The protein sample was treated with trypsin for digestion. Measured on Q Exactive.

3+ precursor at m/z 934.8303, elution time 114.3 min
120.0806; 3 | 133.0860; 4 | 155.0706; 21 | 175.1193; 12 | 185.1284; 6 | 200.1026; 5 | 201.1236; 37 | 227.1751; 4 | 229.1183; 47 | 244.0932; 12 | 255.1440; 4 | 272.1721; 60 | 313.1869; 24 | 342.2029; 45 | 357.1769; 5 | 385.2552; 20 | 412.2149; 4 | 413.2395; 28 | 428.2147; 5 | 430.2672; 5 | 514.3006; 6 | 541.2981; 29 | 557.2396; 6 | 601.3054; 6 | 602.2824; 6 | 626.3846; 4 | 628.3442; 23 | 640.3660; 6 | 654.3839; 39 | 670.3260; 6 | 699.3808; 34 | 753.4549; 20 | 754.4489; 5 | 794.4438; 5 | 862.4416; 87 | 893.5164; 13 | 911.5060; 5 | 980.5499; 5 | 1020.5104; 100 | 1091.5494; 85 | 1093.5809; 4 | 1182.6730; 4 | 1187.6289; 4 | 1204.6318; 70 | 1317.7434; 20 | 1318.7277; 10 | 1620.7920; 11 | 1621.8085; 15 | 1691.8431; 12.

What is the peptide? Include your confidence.
DIIAQIVSASIAGDMILASAYANELPR
Conf.: confident

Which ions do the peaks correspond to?
y1 (175.1193) | int(IA) (185.1284) | int(AQ) (200.1026) | a2 (201.1236) | int(II) (227.1751) | b2 (229.1183) | int(NE) (244.0932) | y2-NH3 (255.1440) | y2 (272.1721) | int(IAQ) (313.1869) | b3 (342.2029) | int(NEL) (357.1769) | y3 (385.2552) | b4 (413.2395) | int(ANEL) (428.2147) | y4 (514.3006) | b5 (541.2981) | a6 (626.3846) | y5 (628.3442) | b6 (654.3839) | y6 (699.3808) | b7 (753.4549) | y7 (862.4416) | b9-H2O (893.5164) | b10-H2O (980.5499) | y9 (1020.5104) | y10 (1091.5494) | b12 (1182.6730) | y11 (1204.6318) | y15 (1620.7920) | y15+i (1621.8085) | y16 (1691.8431)

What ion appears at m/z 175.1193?
The ion y1 accounts for m/z 175.1193: the last residue (R), charge 1+.